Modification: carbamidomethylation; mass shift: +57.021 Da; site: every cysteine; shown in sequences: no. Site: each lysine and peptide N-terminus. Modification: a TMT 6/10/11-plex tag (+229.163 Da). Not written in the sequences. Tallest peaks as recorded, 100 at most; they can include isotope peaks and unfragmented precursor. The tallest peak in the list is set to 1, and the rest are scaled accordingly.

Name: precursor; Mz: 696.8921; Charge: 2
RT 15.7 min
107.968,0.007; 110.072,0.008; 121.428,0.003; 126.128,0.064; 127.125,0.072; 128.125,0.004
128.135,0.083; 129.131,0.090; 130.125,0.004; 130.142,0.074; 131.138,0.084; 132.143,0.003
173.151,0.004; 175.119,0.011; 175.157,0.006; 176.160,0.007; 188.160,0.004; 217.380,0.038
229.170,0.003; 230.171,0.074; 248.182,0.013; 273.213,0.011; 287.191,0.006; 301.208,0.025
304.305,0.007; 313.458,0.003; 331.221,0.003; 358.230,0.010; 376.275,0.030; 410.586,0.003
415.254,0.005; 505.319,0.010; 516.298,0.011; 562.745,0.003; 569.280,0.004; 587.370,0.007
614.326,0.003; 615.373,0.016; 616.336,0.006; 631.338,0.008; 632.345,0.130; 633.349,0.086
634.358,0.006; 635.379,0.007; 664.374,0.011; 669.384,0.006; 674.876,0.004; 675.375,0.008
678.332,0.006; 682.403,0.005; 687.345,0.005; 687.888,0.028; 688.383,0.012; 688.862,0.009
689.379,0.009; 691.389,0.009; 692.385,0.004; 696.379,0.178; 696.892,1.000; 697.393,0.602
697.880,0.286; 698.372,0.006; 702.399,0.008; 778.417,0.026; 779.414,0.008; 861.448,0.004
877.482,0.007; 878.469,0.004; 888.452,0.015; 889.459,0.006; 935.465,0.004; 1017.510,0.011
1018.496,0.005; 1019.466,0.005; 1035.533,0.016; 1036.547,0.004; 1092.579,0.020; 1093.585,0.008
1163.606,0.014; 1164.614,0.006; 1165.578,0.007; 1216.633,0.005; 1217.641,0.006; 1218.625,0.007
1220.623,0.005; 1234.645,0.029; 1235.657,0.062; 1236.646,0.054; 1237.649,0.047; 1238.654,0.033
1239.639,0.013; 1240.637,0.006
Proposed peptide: AGGTVSGEEK
Estimated confidence: almost certain, 99%
Modifications: only the fixed ones | Molecular formula: C53[13C]8H103N13[15N]2O21 | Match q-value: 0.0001 | From protein: Acylamino-acid-releasing enzyme (Apeh, P13676) | Position in protein: 109-118 | Observed mass: 1391.770 Da
Fragment annotation: 696.892 is precursor++, 697.393 is precursor++ iso1, 129.131 is reporter ion, 131.138 is reporter ion, 128.135 is reporter ion, 230.171 is intact tag, 130.142 is reporter ion, 127.125 is reporter ion, 126.128 is reporter ion, 376.275 is y1, 687.888 is precursor-H2O++, 778.417 is y5, 301.208 is b1, 1092.579 is y9, 615.373 is b5, 888.452 is b8, 1017.510 is b9, 516.298 is b4, 273.213 is a1, 505.319 is y2, 358.230 is b2, 691.389 is y4, 702.399 is b6, 779.414 is y5 iso1, 1093.585 is y9 iso1, 877.482 is y6, 587.370 is a5, 889.459 is b8 iso1, 415.254 is b3, 128.125 is reporter ion, 132.143 is reporter ion iso1

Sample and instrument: The sample comes from Rattus norvegicus. Sample details: material: adenohypophysis; multiplexed conditions: negative control and GnRH (gonadorelin) treated. The digest was prepared with trypsin. Instrument used: Q Exactive HF. Fragmentation used: HCD.